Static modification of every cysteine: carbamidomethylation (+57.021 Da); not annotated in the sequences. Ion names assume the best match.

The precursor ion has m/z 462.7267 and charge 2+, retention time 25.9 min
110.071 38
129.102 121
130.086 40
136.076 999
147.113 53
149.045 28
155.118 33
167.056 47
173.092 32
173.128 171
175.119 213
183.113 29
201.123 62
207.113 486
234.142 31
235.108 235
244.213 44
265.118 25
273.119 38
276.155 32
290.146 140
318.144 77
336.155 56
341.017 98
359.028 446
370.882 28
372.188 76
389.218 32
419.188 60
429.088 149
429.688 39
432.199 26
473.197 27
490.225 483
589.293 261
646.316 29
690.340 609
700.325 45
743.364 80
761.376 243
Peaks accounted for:
175.12 y1 +R
290.15 y2 +D
419.19 y3 +E
490.23 y4 +A
589.29 y5 +V
690.34 y6 +T
761.38 y7 +A
235.11 b2 +YA
336.16 b3 +T
273.12 y2-NH3
473.20 y4-NH3
743.36 y7-H2O
372.19 y7-H2O++
318.14 b3-H2O
207.11 a2
173.09 internal-AT
173.13 internal-TV-CO
183.11 internal-TV-H2O
201.12 internal-TV
136.08 imm Y
Shortlist:
  YATVAEDR (99%)
Modified residues: none; Precursor error: +4.3 ppm; Share of listed intensity explained: 76%; Bond coverage: 7 of 7; Taxon: Entamoeba histolytica; Observed mass: 923.439 Da

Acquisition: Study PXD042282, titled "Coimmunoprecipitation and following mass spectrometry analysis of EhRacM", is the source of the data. Sample source (organism): Entamoeba histolytica HM-1:IMSS. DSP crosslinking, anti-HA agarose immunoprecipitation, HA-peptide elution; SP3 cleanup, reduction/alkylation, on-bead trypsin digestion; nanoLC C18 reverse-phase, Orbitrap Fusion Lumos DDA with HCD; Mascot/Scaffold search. The proteins were cleaved with trypsin. The instrument in this experiment was Orbitrap Fusion Lumos.